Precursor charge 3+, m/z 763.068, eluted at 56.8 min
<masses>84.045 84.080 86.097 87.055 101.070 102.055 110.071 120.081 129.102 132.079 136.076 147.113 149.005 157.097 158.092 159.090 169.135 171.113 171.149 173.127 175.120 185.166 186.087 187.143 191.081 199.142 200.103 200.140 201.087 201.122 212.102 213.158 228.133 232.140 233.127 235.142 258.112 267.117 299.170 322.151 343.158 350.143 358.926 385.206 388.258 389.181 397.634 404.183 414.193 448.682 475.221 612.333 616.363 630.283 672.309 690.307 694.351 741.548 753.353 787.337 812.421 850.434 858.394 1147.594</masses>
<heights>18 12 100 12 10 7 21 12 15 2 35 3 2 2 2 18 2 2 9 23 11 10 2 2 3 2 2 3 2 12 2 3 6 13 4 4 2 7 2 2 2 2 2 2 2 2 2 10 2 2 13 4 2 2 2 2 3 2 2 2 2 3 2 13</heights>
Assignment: QADVVVAEVTQPSLGVGYELGR 90%
PTMs: none
Calculated mass: 2286.1856 Da
Share of listed intensity explained: 61%
Bond coverage: 9 of 21
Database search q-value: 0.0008
Protein match: 5-hydroxymethyl-dUMP N-hydrolase (Dnph1, Q80VJ3)
Residues: 75-96
Taxon: Mus musculus
Order not shown by the fragments: Q1-A2, D3-V4, A7-E8, V9-Q11, P12-L14, G15-V16, G17-L20
Interpreted peaks: 86.097 Imm-L/I | 136.076 Imm-Y | 173.127 internal VT-CO | 84.045 Imm-E-H2O | 129.102 internal GV-CO | 232.140 y2 | 1147.594 y11 | 201.122 internal VT | 175.120 y1 | 101.070 a1 | 171.149 internal VV-CO | 102.055 Imm-E | 612.333 b6 | 850.434 y8 | 694.351 y6 | 171.113 internal VA | 157.097 internal GV | 201.087 internal AE | 812.421 b8 | 200.103 b2 | 199.142 internal VV | 414.193 b4 | 158.092 y1-NH3 | 385.206 internal ADVV

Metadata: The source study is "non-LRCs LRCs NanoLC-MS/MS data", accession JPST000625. The sample under study is from Mus musculus. The sample: material: neural progenitor cells (CD133+CD24–), lateral ganglionic eminence; genotype: Tet-on H2B-GFP transgenic; treatment: doxycycline pulse at E9.5; time: embryonic day 17.5. Proteins were cut into peptides with trypsin. The measurements were made on Q Exactive.